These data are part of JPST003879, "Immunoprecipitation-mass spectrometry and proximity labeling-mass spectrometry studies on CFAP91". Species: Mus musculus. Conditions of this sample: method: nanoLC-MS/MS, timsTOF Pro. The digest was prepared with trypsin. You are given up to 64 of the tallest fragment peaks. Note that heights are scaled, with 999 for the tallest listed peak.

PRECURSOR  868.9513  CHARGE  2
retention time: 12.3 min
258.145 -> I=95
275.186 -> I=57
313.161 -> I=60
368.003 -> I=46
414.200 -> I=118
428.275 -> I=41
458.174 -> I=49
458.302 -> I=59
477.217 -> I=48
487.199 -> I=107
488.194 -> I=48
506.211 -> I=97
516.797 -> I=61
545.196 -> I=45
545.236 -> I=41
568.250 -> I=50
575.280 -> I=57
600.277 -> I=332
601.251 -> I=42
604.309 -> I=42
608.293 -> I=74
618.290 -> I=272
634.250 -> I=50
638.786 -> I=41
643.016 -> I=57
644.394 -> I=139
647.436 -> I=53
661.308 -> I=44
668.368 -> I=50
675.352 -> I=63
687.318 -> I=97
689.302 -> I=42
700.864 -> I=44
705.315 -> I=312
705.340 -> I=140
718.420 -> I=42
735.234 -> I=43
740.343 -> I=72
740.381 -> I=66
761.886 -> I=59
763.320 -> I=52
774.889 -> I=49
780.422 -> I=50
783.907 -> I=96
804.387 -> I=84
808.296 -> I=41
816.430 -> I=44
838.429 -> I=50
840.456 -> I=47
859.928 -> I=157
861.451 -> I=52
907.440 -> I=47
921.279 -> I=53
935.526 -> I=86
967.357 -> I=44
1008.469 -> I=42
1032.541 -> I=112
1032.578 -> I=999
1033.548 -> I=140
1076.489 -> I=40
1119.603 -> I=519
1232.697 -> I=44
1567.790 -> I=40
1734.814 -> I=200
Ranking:
  [Carbamidomethyl]-LSC[Carbamidomethyl]SLSPQYSVAIVR (more likely than not)
Labelled peaks: 258.145 b2, 458.302 y4, 487.199 b4-H2O, 516.797 y9 2+, 575.280 internal-PQYSV, 600.277 b5-H2O, 618.290 b5, 644.394 y6, 687.318 b6-H2O, 705.315 b6, 740.381 y13 2+, 774.889 y14-H2O 2+, 783.907 y14 2+, 859.928 precursor-H2O 2+, 935.526 y8, 1032.578 y9, 1076.489 b9-NH3, 1119.603 y10, 1232.697 y11